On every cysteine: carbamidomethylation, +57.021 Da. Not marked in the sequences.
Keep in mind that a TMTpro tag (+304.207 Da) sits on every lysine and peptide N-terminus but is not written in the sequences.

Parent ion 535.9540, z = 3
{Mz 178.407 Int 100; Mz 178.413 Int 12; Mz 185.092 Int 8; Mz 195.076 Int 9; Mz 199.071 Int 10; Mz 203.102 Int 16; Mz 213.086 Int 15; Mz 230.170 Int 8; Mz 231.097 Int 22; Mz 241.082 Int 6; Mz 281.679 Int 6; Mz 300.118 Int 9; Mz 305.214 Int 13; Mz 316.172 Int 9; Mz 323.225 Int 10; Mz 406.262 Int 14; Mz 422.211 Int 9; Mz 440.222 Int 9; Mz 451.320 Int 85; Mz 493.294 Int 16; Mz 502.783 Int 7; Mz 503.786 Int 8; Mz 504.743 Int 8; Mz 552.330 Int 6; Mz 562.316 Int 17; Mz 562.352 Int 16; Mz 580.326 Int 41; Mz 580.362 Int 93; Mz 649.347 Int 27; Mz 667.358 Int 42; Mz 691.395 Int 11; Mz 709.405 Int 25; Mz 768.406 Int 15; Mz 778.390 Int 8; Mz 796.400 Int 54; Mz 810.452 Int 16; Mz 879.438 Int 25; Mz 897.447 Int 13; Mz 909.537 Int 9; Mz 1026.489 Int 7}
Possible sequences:
* TSSSETEEK - 0.99
Calculated monoisotopic mass: 1604.8390 Da
Cleavages seen: 8 of 8
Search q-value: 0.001
Protein match: CD2-associated protein (CD2AP, Q9Y5K6)
Protein's organism: Homo sapiens
Neutral mass: 1604.840 Da
Matched peaks:
  203.10 int. ET-CO
  213.09 int. ET-H2O
  231.10 int. ET
  281.68 y_2-H2O++
  305.21 intact tag
  406.26 b_1+
  451.32 y_1+
  493.29 b_2+
  552.33 a_3+
  562.32 b_3-H2O+
  562.35 y_2-H2O+
  580.33 b_3+
  580.36 y_2+
  649.35 b_4-H2O+
  667.36 b_4+
  691.40 y_3-H2O+
  709.41 y_3+
  768.41 a_5+
  778.39 b_5-H2O+
  796.40 b_5+
  810.45 y_4+
  879.44 b_6-H2O+
  897.45 b_6+
  1026.49 b_7+

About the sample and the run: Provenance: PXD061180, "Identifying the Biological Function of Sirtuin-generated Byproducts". Organism of origin: Homo sapiens. Experimental condition: strain: HCT116; material: cell lysate; extract: soluble fraction after 48-58 °C heat gradient; multiplexed treatments: water control, O-acetyl-ADP-ribose, ADP-ribose, nicotinamide, NAD, AMP (1 mM each). Proteins were subjected to digestion with trypsin. The instrument was Orbitrap Fusion Lumos, and the fragmentation method was HCD.